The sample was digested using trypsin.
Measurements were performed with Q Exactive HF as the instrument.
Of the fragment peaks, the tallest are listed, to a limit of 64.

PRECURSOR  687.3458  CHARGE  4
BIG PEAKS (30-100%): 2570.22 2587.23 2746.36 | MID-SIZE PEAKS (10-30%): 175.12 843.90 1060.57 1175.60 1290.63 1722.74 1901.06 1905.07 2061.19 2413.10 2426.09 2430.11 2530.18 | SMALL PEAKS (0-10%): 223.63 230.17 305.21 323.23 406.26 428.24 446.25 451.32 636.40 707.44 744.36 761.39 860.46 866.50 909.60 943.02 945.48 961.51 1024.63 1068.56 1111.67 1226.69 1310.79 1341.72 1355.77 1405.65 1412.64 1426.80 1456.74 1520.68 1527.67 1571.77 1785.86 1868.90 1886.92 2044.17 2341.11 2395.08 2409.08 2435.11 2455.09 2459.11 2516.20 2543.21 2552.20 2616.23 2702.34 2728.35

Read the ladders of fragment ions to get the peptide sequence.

The precursor m/z of 687.3458 at charge 4+ translates to a neutral mass of 2745.354 Da.

y series (read from the C-terminus; start 19.018, water plus a proton):
y1 175.12: +156.10 = R
y3 446.25: +271.13 = possibly D + R (order not shown)
y? 761.39: +315.14 = possibly E + W (order not shown)
y? 860.46: +99.07 = V
y? 961.51: +101.05 = T
y? 1060.57: +99.06 = V
y? 1175.60: +115.03 = D
y? 1290.63: +115.03 = D
y? 1405.65: +115.02 = D
y? 1520.68: +115.03 = D
y? 1722.74: +202.06 = possibly A + M, or D + S (order not shown)
y? 2341.11: +618.37 = possibly K(+304.21) + W (order not shown)
MH+ - last y ion: 405.25 = T with the terminal +304.21

b ions, from the N-terminus, starting at a proton (1.007):
b1 406.26: +405.25 = T with the terminal +304.21
b3 909.60: +503.34 = possibly A + K(+304.21) (order not shown)
b4 1024.63: +115.03 = D
b5 1111.67: +87.04 = S
b6 1226.69: +115.02 = D
b7 1341.72: +115.03 = D
b8 1456.74: +115.02 = D
b9 1571.77: +115.03 = D
b11 1785.86: +214.09 = possibly D + V (order not shown)
b12 1886.92: +101.06 = T

So far the sequence reads (+304.21)-T[gap 503.34]DSDDDDDVTV[gap 315.14][gap 271.13]R, with masses in place of the unread parts.

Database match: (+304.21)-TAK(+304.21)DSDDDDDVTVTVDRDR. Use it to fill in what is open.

The gap of 503.34 is AK(+304.21), calculated 503.339.
The gap of 315.14 is TVD, calculated 315.143.
The gap of 271.13 is RD, calculated 271.128.
Its calculated mass is 2745.355 Da, and the precursor gives 2745.354.

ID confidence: secure
Assigned peaks: precursor = 2746.36 | y9 = 1060.57 | b10++ = 843.90 | y1 = 175.12 | y10 = 1175.60 | y15 = 1722.74 | y11 = 1290.63 | y12 = 1405.65 | y13 = 1520.68 | y3++ = 223.63 | y6-NH3 = 744.36 | b4 = 1024.63 | b9 = 1571.77 | b6 = 1226.69 | b12 = 1886.92 | b12-H2O = 1868.90 | y8 = 961.51 | b7 = 1341.72 | b11 = 1785.86 | y6 = 761.39 | b8 = 1456.74 | y3 = 446.25 | y7 = 860.46 | b3 = 909.60 | b5 = 1111.67 | y18 = 2341.11 | y3-H2O = 428.24 | b1 = 406.26 | cleaved tag = 305.21